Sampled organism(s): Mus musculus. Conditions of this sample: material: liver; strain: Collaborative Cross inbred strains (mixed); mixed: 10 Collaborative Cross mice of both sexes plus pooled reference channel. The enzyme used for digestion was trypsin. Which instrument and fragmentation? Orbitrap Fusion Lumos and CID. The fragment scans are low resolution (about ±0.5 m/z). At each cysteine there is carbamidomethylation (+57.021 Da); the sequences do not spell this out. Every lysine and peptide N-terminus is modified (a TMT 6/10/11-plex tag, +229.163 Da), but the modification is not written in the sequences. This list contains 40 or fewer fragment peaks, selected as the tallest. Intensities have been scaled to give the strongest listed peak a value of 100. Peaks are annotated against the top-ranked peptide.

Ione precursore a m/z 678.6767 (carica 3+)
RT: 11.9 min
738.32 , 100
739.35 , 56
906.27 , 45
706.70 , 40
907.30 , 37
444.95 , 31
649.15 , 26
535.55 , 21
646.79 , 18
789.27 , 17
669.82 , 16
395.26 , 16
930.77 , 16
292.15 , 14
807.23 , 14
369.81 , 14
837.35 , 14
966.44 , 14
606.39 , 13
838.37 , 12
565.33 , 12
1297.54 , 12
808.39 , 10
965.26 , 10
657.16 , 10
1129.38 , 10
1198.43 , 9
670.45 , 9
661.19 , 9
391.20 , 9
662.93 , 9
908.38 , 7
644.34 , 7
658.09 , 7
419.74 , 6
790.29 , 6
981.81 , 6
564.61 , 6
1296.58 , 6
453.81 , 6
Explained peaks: [(369.81, "y_6 2+"), (391.20, "y_3"), (453.81, "b_6 2+"), (535.55, "b_7 2+"), (564.61, "y_9 2+"), (649.15, "b_9 2+"), (738.32, "y_6"), (739.35, "y_6 isotope"), (789.27, "b_5-H2O"), (790.29, "b_5-H2O isotope"), (807.23, "b_5"), (837.35, "y_7"), (906.27, "b_6"), (930.77, "b_14 2+"), (965.26, "y_8"), (1296.58, "b_9")]
Candidates, best first:
- DETMTVYQVPIHSER | 0.99
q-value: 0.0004 | Protein match: Zinc phosphodiesterase ELAC protein 2 (Elac2, Q80Y81) | Protein positions: 167-181 | Measured neutral mass: 2033.008 Da | Order taken from the database: D1-T5, P10-H12, S13-E14